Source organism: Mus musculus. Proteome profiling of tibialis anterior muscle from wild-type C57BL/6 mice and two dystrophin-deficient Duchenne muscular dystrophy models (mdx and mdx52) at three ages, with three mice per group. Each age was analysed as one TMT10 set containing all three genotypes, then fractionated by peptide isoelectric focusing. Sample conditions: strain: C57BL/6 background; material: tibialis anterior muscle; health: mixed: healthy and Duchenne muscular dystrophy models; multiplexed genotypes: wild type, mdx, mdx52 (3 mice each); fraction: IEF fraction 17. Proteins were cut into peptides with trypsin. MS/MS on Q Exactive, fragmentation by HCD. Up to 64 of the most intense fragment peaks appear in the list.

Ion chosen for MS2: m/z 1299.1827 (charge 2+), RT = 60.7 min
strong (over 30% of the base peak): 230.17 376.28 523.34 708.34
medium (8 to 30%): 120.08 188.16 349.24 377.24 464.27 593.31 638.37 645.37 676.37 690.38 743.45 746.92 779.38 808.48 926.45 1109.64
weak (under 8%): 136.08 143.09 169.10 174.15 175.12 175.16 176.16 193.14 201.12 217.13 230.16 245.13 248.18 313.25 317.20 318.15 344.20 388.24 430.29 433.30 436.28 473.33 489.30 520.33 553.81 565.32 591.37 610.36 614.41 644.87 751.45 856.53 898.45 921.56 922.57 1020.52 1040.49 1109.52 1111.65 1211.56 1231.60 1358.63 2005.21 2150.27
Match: [+229.1629]-FSEDAFNSTFISTIGIDFK[+229.1629] (prob. 99%)
PTMs: a TMT 6/10/11-plex tag on the N-terminus and a TMT 6/10/11-plex tag on K19
Calculated monoisotopic mass: 2596.3467 Da
Precursor mass error: +1.6 ppm
Explained intensity: 70%
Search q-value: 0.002
Source protein: Ras-related protein Rab-8A (Rab8a, P55258)
Residues: 28-46
Species: Mus musculus
Measured neutral mass: 2596.351 Da
Order taken from the database: S8-I11, S12-T13
Marked peaks: 230.17 (tag ion), 523.34 (y2), 708.34 (b4), 376.28 (y1), 808.48 (y5), 120.08 (immonium F), 377.24 (b1), 779.38 (b5), 349.24 (a1), 638.37 (y3), 593.31 (b3), 926.45 (b6), 464.27 (b2), 1109.64 (y8), 565.32 (a3), 1040.49 (b7), 436.28 (a2), 898.45 (a6), 751.45 (y4), 201.12 (internal IS), 921.56 (y6), 1109.52 (b8-H2O)